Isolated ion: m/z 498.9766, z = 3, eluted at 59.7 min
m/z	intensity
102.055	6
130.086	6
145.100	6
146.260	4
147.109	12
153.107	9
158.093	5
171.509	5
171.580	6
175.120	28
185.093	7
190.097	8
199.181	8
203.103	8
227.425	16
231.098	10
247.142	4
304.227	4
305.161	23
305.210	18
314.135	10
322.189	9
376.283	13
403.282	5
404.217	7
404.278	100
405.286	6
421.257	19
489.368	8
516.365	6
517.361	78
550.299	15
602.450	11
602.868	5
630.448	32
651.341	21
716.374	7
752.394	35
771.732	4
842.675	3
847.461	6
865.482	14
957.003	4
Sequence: (itraq8)-VLLLTTEVFR 0.99
Mods: an iTRAQ 8-plex tag on the N-terminus; Calculated mass: 1493.9124 Da; Error: -3.0 ppm; Protein match: Angiopoietin like 5 (ANGPTL5, A0A452FDK4); Position in protein: 123-132; Protein's organism: Capra hircus; Measured neutral mass: 1493.908 Da
Identified fragments: 404.278 is b1; 517.361 is b2; 752.394 is y6; 630.448 is b3; 175.120 is y1; 305.161 is y2-NH3; 651.341 is y5; 421.257 is y3; 305.210 is intact tag; 550.299 is y4; 865.482 is y7; 376.283 is a1; 602.450 is a3; 231.098 is TE internal; 322.189 is y2; 489.368 is a2; 203.103 is TT internal; 185.093 is TT-H2O internal; 102.055 is imm(E); 847.461 is y7-H2O; 158.093 is y1-NH3

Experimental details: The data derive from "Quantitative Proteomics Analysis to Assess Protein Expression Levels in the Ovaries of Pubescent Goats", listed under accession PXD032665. Organism of origin: Capra hircus. Sample conditions: strain: Anhui white goat; material: ovary; itraq mix: prepubertal and pubertal ovaries. Proteolytic enzyme: trypsin. Measurements were performed with Q Exactive HF as the instrument.